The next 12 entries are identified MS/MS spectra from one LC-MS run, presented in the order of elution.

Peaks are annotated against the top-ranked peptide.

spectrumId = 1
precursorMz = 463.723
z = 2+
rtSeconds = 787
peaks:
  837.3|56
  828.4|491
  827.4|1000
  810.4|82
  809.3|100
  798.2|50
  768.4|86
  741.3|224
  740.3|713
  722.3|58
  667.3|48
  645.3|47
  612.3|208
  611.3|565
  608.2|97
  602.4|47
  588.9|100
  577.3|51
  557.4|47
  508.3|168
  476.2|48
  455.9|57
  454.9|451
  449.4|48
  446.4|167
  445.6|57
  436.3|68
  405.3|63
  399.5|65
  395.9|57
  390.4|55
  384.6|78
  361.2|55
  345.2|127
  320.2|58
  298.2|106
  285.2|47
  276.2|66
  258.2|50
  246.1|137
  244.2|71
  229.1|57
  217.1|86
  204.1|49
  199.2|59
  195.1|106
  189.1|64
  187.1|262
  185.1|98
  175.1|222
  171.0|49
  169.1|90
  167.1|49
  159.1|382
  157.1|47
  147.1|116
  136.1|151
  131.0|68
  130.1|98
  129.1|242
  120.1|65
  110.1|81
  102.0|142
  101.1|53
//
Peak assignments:
136.1  Imm-Y
157.1  y1-H2O
159.1  a2
169.1  b2-H2O
175.1  y1
187.1  b2
229.1  y2-NH3
246.1  y2
298.2  b3-H2O
345.2  y3
454.9  prec-H2O²⁺
508.3  y4
611.3  y5
612.3  y5 M+1
722.3  y6-H2O
740.3  y6
741.3  y6 M+1
809.3  y7-H2O
827.4  y7
828.4  y7 M+1
Best candidate: VSECYVAR [0.90]
From protein: Titin (TTN, Q8WZ42) | Residues: 23356-23363

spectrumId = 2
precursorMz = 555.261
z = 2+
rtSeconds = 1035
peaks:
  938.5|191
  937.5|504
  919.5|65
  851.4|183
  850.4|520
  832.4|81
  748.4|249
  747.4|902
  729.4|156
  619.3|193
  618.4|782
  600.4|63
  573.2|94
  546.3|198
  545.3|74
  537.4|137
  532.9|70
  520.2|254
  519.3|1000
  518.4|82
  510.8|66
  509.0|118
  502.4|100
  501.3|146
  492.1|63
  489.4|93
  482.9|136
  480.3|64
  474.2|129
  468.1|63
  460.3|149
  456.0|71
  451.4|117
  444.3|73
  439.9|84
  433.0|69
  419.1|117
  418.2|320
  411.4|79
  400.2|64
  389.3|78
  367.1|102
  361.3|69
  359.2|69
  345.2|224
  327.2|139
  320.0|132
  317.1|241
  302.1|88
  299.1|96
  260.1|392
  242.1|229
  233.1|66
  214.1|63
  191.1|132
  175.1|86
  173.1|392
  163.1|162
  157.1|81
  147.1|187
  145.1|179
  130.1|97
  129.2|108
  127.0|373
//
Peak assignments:
129.2  y1-H2O
145.1  a2
147.1  y1
173.1  b2
242.1  b3-H2O
260.1  b3 or y2
345.2  b4-H2O
361.3  y3
400.2  y4-H2O
418.2  y4
419.1  y4 M+1
474.2  b5-H2O
492.1  b5
501.3  y5-H2O
519.3  y5
520.2  y5 M+1
546.3  prec-H2O²⁺
573.2  b6-H2O
600.4  y6-H2O
618.4  y6
619.3  y6 M+1
747.4  y7
748.4  y7 M+1
832.4  y8-H2O or b9-H2O
850.4  y8
851.4  y8 M+1
919.5  y9-H2O
937.5  y9
938.5  y9 M+1
Best candidate: GDSCEVTGTIK [0.90]
From protein: Titin (TTN, Q8WZ42) | Residues: 29264-29274

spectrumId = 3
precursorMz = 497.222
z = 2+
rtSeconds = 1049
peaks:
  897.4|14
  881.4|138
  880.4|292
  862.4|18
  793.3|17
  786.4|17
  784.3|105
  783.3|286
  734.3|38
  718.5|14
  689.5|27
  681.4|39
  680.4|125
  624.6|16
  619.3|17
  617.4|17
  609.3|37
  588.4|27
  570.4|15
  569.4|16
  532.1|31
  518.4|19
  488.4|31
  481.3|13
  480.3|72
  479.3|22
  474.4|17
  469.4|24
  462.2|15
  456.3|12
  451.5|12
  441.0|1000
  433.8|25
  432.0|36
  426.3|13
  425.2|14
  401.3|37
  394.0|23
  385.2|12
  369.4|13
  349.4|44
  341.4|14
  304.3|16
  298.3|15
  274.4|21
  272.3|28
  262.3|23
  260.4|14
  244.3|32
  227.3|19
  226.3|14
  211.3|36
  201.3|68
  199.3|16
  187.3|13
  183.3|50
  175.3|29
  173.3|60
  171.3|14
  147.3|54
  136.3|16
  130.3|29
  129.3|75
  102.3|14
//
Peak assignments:
147.3  y1
183.3  a2
211.3  b2
262.3  y2
349.4  y3
441.0  y8²⁺
480.3  y4
481.3  y4 M+1
488.4  prec-H2O²⁺
609.3  y5
680.4  y6
681.4  y6 M+1
783.3  y7
784.3  y7 M+1
880.4  y8
881.4  y8 M+1
Best candidate: IPCAEMSDK [0.90]
From protein: Titin (TTN, Q8WZ42) | Residues: 7631-7639

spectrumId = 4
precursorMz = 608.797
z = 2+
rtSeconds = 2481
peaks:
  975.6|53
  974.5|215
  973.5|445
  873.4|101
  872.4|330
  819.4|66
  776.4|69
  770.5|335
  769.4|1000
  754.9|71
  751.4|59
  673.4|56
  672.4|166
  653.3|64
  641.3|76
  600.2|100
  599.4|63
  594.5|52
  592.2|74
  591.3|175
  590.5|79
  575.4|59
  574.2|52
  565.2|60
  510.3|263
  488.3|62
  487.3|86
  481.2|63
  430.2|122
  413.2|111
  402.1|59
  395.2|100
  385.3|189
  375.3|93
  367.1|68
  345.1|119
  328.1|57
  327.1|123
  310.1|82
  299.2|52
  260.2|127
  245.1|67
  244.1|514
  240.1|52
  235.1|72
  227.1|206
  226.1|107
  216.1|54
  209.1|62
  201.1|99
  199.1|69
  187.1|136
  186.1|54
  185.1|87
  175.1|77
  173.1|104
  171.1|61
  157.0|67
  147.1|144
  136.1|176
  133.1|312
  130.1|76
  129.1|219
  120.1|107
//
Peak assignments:
129.1  y1-H2O
147.1  y1
216.1  a2
226.1  b2-H2O
227.1  b2-NH3
244.1  b2
260.2  y2
327.1  b3-H2O
345.1  b3
375.3  y3
385.3  y7²⁺
430.2  b4-H2O
487.3  y9²⁺
488.3  y4
575.4  y5
672.4  y6
673.4  y6 M+1
751.4  y7-H2O
769.4  y7
770.5  y7 M+1
872.4  y8
873.4  y8 M+1
973.5  y9
974.5  y9 M+1
Best candidate: DQTCPPSIDLK [0.90]
From protein: Titin (TTN, Q8WZ42) | Residues: 17040-17050

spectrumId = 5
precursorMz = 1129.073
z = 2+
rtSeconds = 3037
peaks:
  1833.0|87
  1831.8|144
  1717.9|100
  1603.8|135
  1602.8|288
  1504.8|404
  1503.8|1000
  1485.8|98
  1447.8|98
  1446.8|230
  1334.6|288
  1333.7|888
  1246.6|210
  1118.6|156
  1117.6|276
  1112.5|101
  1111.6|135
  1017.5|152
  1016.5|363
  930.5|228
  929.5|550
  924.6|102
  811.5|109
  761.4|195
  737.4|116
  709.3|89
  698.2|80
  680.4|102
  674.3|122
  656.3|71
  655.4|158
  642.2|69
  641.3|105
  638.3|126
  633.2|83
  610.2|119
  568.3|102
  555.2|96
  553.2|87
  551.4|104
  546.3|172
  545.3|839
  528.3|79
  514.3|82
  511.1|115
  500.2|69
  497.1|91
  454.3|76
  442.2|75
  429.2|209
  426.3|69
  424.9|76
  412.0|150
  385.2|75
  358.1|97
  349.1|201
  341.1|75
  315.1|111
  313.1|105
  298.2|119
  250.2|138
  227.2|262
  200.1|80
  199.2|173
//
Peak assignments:
199.2  a2
227.2  b2
250.2  y2
298.2  b3
349.1  y3
426.3  b4
528.3  y5-NH3
545.3  y5
546.3  y5 M+1
638.3  b6-NH3
655.4  b6
674.3  y6
737.4  b7-NH3
761.4  y7
811.5  b8
924.6  b9
929.5  y9
930.5  y9 M+1
1016.5  y10
1017.5  y10 M+1
1117.6  y11
1118.6  y11 M+1
1246.6  y12
1333.7  y13
1334.6  y13 M+1
1446.8  y14
1447.8  y14 M+1
1485.8  y15-H2O
1503.8  y15
1504.8  y15 M+1
1602.8  y16
1603.8  y16 M+1
1717.9  y17
1831.8  y18
1833.0  y18 M+1
Best candidate: IIAQNDVGLSETSPASEPVVCK [0.90]
From protein: Titin (TTN, Q8WZ42) | Residues: 31331-31352

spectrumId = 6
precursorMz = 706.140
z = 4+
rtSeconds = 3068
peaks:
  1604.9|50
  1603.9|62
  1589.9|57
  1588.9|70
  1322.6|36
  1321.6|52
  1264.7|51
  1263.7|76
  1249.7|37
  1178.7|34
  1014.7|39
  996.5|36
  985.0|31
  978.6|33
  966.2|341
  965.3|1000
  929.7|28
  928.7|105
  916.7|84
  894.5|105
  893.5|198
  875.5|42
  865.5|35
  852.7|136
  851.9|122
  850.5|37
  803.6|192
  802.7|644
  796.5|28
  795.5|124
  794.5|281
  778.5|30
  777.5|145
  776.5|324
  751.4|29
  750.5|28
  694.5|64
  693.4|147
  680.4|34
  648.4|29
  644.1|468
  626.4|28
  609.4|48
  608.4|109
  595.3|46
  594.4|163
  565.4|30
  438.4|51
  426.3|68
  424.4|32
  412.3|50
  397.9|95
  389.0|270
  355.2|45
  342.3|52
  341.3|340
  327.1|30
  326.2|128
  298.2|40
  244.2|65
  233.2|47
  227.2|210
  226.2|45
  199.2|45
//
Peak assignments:
227.2  y2-NH3
244.2  y2
341.3  y3
355.2  b3
389.0  b8-H2O²⁺
397.9  b8²⁺
412.3  y4
426.3  b4
594.4  b6
595.3  b6 M+1
608.4  y6
609.4  y6 M+1
644.1  y18³⁺
693.4  b7
694.5  b7 M+1
776.5  b8-H2O
794.5  b8
795.5  b8 M+1
802.7  y15²⁺
850.5  y8
851.9  y16²⁺
865.5  a9
875.5  b9-H2O
893.5  b9
894.5  b9 M+1
916.7  y17²⁺
965.3  y18²⁺
978.6  y9
1014.7  y19²⁺
1178.7  y11
1249.7  y12
1603.9  y15
1604.9  y15 M+1
Best candidate: KPEAPAVTVPEVPQEAAEKEIPVAPPK [0.99]
Modifications: none | Calculated monoisotopic mass: 2820.5273 Da | From protein: Isoform 12 of Titin (TTN, Q8WZ42-12)

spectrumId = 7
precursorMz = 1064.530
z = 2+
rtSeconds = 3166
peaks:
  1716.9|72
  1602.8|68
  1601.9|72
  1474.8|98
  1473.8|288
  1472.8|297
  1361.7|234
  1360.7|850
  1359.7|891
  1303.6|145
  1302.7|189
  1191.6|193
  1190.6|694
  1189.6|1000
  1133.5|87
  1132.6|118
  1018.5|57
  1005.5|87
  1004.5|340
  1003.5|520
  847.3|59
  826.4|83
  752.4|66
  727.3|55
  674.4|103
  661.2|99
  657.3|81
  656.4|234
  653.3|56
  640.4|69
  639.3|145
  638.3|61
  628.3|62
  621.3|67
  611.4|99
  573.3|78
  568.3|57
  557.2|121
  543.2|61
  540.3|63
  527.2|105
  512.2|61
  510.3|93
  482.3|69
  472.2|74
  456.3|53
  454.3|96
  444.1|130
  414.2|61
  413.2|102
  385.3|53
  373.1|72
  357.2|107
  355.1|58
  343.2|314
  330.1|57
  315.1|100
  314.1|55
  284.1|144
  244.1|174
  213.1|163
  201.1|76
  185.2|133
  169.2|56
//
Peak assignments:
185.2  a2
213.1  b2
284.1  b3
343.2  y3
385.3  a4
413.2  b4
454.3  y4-H2O
472.2  y4
510.3  b5-NH3
527.2  b5
573.3  y5
628.3  a6
638.3  b6-H2O
639.3  b6-NH3
640.4  b6-NH3 M+1
656.4  b6
674.4  y6
752.4  b7-NH3
826.4  b8
1003.5  y9
1004.5  y9 M+1
1132.6  y10
1133.5  y10 M+1
1189.6  y11
1190.6  y11 M+1
1302.7  y12
1303.6  y12 M+1
1359.7  y13
1360.7  y13 M+1
1472.8  y14
1473.8  y14 M+1
1601.9  y15
1602.8  y15 M+1
Best candidate: VLAENEIGIGEPCETTEPVK [0.90]
From protein: Titin (TTN, Q8WZ42) | Residues: 28366-28385

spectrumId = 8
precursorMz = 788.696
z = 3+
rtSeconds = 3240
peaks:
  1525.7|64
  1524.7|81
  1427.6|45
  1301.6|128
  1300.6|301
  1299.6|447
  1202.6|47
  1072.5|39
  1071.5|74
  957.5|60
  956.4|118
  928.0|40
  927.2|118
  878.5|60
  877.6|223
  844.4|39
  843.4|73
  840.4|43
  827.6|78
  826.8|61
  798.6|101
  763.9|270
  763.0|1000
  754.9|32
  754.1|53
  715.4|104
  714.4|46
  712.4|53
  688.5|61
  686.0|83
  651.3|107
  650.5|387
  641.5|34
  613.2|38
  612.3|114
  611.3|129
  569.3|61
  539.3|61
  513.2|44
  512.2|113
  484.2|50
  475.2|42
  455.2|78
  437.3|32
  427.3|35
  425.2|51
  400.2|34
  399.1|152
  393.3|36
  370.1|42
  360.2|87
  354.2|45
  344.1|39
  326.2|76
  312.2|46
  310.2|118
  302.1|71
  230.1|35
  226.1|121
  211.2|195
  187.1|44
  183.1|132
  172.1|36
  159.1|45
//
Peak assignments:
159.1  a2
187.1  b2
302.1  b3
360.2  y3
399.1  b4
400.2  b4 M+1
475.2  y4
484.2  a5
512.2  b5
513.2  b5 M+1
611.3  b6
612.3  y5
613.2  y5 M+1
650.5  y11²⁺
686.0  y12²⁺
712.4  b7
714.4  y13²⁺
715.4  y6
763.0  y14²⁺
798.6  y15²⁺
840.4  b9
843.4  y7
844.4  y7 M+1
877.6  y17²⁺
927.2  y18²⁺
956.4  y8
957.5  y8 M+1
1071.5  y9
1072.5  y9 M+1
1202.6  y10
1299.6  y11
1300.6  y11 M+1
1427.6  y13
1524.7  y14
1525.7  y14 M+1
Best candidate: DADPLVTGAPGAPMDLQCHDANR [0.90]
From protein: Myomesin-2 (MYOM2, P54296) | Residues: 374-396

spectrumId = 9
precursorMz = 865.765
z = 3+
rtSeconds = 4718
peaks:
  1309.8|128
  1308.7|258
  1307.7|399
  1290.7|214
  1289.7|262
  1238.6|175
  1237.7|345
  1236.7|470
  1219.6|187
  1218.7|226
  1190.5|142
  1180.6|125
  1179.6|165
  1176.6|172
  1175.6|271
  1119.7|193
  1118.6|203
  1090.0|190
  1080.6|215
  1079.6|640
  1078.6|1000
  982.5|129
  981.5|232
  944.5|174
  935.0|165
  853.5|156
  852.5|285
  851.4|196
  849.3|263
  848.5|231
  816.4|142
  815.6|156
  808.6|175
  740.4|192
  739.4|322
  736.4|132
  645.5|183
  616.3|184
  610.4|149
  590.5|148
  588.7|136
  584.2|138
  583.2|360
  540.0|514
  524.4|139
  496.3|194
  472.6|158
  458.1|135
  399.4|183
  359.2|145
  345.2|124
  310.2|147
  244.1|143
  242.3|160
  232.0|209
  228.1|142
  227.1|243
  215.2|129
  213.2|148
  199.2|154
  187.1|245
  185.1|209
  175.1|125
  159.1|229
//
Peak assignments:
159.1  Imm-W
187.1  b2
310.2  y2
458.1  b5
496.3  y3
540.0  y9²⁺
583.2  y4
584.2  y4 M+1
590.5  y10²⁺
616.3  b7
739.4  y6
740.4  y6 M+1
816.4  b9
852.5  y7
853.5  y7 M+1
944.5  b10
981.5  y8
982.5  y8 M+1
1078.6  y9
1079.6  y9 M+1
1175.6  b12
1176.6  b12 M+1
1179.6  y10
1180.6  y10 M+1
1236.7  y11
1237.7  y11 M+1
1307.7  y12
1308.7  y12 M+1
Best candidate: VSVGDSASLQCQLAGTPEIGVSWYK [0.90]
From protein: Titin (TTN, Q8WZ42) | Residues: 8899-8923

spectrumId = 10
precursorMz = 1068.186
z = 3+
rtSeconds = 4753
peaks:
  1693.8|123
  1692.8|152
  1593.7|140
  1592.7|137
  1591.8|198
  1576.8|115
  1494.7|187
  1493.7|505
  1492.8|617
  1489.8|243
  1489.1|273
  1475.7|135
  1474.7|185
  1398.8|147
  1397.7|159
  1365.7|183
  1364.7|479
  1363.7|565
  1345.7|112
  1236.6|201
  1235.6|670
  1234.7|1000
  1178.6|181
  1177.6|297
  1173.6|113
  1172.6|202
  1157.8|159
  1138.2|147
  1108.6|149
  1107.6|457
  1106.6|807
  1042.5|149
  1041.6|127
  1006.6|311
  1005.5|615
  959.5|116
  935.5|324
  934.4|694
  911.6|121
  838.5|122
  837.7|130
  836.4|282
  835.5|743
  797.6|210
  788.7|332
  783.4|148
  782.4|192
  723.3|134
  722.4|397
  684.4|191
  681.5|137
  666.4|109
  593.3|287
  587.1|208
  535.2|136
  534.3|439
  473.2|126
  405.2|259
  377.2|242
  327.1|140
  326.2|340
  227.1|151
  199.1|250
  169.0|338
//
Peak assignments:
199.1  a2
227.1  b2
405.2  b4-H2O
473.2  y4-NH3
534.3  b5-H2O
535.2  b5-H2O M+1
593.3  y5
722.4  y6
723.3  y6 M+1
782.4  b7-H2O
797.6  b14-H2O²⁺
835.5  y7
836.4  y7 M+1
934.4  y8
935.5  y8 M+1
959.5  y18-H2O²⁺
1005.5  y9
1006.6  y9 M+1
1106.6  y10
1107.6  y10 M+1
1138.2  y21²⁺
1177.6  y11
1178.6  y11 M+1
1234.7  y12
1235.6  y12 M+1
1345.7  y13-H2O
1363.7  y13
1364.7  y13 M+1
1474.7  y14-H2O
1475.7  y14-H2O M+1
1489.1  y27²⁺
1492.8  y14
1493.7  y14 M+1
1591.8  y15
1592.7  y15 M+1
1692.8  y16
1693.8  y16 M+1
Best candidate: EPPVEFTKPLEDQTVEEGATAVLECEVSR [0.90]
From protein: Titin (TTN, Q8WZ42) | Residues: 13209-13237

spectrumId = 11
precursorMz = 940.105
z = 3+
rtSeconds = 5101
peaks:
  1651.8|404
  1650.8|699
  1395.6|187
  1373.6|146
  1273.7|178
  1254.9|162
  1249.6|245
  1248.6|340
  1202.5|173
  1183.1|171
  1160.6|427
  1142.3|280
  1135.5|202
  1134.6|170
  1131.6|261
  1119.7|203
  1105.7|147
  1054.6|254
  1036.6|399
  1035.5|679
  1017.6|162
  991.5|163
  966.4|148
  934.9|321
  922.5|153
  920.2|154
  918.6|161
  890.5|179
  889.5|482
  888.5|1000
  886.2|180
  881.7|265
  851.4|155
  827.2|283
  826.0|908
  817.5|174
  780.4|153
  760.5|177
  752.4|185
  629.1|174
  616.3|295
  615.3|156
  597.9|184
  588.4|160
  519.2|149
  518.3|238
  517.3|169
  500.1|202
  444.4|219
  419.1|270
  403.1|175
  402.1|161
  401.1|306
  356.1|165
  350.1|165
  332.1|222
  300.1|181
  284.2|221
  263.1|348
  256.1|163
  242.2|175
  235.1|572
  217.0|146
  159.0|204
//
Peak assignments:
235.1  a2
263.1  b2
284.2  y2
332.1  b3-H2O
350.1  b3
419.1  b4-H2O
518.3  y8²⁺ or b5-H2O
826.0  y14²⁺
888.5  y7
889.5  y7 M+1
966.4  b18²⁺
1017.6  y8-H2O
1035.5  y8
1036.6  y8 M+1
1134.6  y9
1142.3  y20²⁺
1202.5  b22-H2O²⁺
1248.6  y10
1249.6  y10 M+1
1395.6  y11
1650.8  y14
1651.8  y14 M+1
Best candidate: DFSSVEGVSMEPGTFNVFPCYQLHK [0.90]
From protein: Collagen alpha-1(XIV) chain (COL14A1, Q05707) | Residues: 1242-1266

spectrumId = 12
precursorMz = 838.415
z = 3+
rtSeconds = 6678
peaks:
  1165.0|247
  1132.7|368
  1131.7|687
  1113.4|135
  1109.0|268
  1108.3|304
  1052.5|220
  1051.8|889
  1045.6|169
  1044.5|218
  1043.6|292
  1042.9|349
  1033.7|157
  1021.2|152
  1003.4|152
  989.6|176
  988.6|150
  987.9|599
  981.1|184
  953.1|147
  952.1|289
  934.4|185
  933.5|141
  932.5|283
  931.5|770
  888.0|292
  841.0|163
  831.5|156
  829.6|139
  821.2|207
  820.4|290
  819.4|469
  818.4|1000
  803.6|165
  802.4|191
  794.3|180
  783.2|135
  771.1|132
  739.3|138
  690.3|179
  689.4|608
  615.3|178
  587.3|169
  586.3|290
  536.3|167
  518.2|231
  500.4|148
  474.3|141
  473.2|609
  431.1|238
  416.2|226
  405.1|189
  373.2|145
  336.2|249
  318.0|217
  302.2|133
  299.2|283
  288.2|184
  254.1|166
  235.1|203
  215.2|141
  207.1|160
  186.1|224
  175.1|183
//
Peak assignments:
175.1  y1
207.1  a2
235.1  b2
288.2  y2
336.2  b3
416.2  y3
473.2  y4
474.3  y4 M+1
518.2  b5-H2O or b10²⁺
536.3  b5
586.3  y5
615.3  b6-H2O
689.4  y6
690.3  y6 M+1
818.4  y7
819.4  y7 M+1
931.5  y8
932.5  y8 M+1
989.6  y18²⁺
1021.2  b19²⁺
1044.5  y9
1045.6  y9 M+1
1131.7  y10
1132.7  y10 M+1
Best candidate: AYTISPSSVEDTMSLLECLGQIR [0.90]
From protein: Ryanodine receptor 1 (RYR1, P21817) | Residues: 2141-2163

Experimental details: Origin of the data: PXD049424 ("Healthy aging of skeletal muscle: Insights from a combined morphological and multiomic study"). This one is from Homo sapiens. Recorded for this sample: material: skeletal muscle biopsy; clinical group: healthy (no neuromuscular disorder); extract: whole tissue protein lysate, tryptic digest. Digestion was done with trypsin. Mass spectrometer: Orbitrap Fusion Lumos. Fragmentation method: HCD. Fragment m/z values are accurate only to about 0.5.